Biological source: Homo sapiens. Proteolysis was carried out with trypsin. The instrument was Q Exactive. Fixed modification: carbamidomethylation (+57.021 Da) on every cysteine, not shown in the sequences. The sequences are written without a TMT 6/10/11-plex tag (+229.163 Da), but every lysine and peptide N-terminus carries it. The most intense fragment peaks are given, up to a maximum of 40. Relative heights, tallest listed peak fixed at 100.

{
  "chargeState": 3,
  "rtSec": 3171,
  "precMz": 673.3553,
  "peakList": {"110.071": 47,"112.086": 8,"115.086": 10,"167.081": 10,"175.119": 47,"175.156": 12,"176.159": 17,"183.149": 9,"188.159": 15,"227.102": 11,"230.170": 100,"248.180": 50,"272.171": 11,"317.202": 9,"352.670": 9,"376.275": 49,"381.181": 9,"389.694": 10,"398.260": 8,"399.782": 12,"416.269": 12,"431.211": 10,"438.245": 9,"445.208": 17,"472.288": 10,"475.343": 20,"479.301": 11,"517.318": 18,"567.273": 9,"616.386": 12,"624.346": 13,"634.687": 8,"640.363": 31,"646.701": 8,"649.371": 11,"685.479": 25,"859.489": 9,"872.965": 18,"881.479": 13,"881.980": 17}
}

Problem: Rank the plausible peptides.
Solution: S[+79.9663]VAHGQAPEM[+15.9949]PLVK
Estimated confidence: 99%

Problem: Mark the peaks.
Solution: 110.07 immonium H | 230.17 whole tag | 352.67 b4^2+ | 376.28 y1 | 381.18 b5^2+ | 398.26 b2-H3PO4 | 445.21 b6^2+ | 475.34 y2 | 567.27 b3 | 685.48 y4

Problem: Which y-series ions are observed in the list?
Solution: y1, y2 and y4.

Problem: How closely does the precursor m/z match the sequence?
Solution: Calculated m/z 673.3564 implies an error of -1.6 ppm.